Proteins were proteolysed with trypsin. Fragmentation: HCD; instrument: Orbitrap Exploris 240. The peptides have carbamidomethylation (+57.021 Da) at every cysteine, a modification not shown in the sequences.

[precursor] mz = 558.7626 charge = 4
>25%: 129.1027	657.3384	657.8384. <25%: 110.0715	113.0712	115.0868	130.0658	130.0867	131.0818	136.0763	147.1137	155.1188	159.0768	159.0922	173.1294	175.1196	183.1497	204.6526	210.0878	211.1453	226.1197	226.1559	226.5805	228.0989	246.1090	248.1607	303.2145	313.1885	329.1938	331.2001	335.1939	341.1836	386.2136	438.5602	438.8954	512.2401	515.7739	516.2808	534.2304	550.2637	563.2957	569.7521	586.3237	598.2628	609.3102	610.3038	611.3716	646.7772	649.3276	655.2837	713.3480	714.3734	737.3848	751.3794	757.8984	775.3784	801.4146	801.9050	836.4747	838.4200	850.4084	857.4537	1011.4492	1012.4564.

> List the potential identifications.
PKPIEGDWNGAGCHTNYSTK
Certainty: 99%
Could also be: n/a

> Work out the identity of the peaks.
110.0715 Imm-H, 129.1027 y1-H2O, 130.0867 y1-NH3, 136.0763 Imm-Y, 147.1137 y1, 159.0922 y3-H2O 2+, 226.1559 b2, 248.1607 y2, 335.1939 y3, 534.2304 y9 2+, 569.7521 y10 2+, 598.2628 y11 2+, 646.7772 y12-NH3 2+, 655.2837 y12 2+, 713.3480 y6, 737.3848 b7, 850.4084 y7

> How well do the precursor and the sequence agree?
Expected m/z 558.7589; deviation +6.6 ppm.

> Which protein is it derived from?
Glutamine synthetase, chloroplastic/mitochondrial (GLN2, Q43127), residues 294 to 313; the same sequence is also encoded elsewhere (other genes: 2).